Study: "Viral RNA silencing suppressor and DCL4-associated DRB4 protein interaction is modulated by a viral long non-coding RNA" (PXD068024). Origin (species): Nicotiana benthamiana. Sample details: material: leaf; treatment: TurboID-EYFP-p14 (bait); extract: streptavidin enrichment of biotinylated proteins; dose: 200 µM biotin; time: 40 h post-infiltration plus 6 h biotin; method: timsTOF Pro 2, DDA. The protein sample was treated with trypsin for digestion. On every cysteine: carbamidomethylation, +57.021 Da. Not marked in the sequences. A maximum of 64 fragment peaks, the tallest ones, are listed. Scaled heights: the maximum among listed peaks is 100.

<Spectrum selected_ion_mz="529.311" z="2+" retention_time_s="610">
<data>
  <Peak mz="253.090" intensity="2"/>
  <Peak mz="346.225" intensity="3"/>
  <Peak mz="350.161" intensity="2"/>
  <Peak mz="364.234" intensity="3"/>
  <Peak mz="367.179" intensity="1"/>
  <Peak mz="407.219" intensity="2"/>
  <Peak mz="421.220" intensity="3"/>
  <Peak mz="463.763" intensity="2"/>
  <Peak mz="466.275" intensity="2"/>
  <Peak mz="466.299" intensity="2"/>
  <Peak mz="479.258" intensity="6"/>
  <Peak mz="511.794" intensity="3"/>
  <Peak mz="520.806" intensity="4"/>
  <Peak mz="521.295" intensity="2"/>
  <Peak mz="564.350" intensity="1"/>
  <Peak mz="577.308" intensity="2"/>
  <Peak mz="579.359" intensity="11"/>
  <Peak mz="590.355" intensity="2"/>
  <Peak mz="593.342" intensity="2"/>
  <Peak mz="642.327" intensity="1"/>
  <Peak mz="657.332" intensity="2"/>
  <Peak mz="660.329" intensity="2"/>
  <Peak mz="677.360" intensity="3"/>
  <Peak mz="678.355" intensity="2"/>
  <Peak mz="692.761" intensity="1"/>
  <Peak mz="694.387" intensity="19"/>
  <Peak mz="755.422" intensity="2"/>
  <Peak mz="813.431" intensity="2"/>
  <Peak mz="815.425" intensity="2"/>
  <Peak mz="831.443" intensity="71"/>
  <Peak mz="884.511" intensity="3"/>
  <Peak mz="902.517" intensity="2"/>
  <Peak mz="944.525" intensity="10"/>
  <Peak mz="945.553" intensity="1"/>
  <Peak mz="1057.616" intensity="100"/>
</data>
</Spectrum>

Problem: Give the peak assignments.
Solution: 466.275 is y3+, 579.359 is y4+, 694.387 is y5+, 831.443 is y6+, 944.525 is y7+, 364.234 is b3+, 479.258 is b4+, 677.360 is y5-NH3+, 813.431 is y6-H2O+, 407.219 is y6-H2O++, 463.763 is y7-H2O++, 346.225 is b3-H2O+, 1057.616 is precursor+, 253.090 is internal HD

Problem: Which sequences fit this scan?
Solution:
1) LIHDLYKR (99%)